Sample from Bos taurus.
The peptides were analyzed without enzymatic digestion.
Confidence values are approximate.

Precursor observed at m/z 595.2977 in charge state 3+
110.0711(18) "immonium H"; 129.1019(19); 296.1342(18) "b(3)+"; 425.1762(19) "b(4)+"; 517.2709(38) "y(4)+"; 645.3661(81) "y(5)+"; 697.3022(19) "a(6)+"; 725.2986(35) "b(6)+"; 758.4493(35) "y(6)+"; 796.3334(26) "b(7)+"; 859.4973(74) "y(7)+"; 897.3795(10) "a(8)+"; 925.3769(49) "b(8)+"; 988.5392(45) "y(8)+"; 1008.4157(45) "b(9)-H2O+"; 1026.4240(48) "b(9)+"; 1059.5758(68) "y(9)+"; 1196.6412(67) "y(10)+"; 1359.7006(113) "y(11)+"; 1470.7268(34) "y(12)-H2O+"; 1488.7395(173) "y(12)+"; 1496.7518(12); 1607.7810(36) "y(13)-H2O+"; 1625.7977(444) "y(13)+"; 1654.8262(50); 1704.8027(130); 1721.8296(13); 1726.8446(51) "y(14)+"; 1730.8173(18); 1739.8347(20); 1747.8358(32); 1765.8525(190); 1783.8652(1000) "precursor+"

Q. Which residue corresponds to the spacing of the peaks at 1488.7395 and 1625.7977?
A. Here the gap is 137.0582, a match for histidine (H) with its residue mass of 137.0589.

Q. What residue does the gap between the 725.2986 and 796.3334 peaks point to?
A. The residue mass of alanine (A) is 71.0371, which matches the gap of 71.0348.

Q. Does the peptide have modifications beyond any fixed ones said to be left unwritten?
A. Modifications to report: none.

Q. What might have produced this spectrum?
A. GTHEYHAETIKNVRE
ID confidence: 99%

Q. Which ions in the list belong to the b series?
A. b3, b4, b6, b7, b8 and b9.